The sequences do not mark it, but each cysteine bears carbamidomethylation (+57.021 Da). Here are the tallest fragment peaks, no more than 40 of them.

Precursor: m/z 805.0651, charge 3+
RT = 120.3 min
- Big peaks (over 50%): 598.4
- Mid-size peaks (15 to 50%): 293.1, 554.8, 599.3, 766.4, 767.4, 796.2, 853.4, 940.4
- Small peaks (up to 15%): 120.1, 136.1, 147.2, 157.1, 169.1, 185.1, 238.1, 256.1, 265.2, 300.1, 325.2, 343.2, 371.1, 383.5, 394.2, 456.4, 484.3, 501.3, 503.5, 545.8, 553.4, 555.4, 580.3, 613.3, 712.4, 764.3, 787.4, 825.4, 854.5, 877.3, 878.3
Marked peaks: y_1 +K (147.2), y_4 +PQE (501.3), y_7 +PAP (766.4), y_8 +S (853.4), y_9 +S (940.4), y_11(2+) +PA (554.8), y_16(2+) (825.4), b_2 +YE (293.1), b_3 +T (394.2), b_7 (764.3), b_8 +I (877.3), b_10(2+) +EV (553.4), y_4-NH3 (484.3), y_5-H2O (580.3), y_11-H2O(2+) (545.8), a_2 (265.2), y_5 or y_12(2+) (598.4), Y immonium (136.1), y_7 isotope (767.4), y_8 isotope (854.5)
Best candidate: YETPSDAIEVISPASSPAPPQEK, 99%
Modifications: none | Explained intensity: 62% | Neutral mass: 2412.173 Da | Order taken from the database: Y1-E2, P4-A7, E9-V10, I11-S12, P13-A14, P17-P19, P20-E22

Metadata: The peptides come from proteins digested with trypsin. The data were collected using HCD fragmentation. Fragment m/z values are accurate only to about 0.5.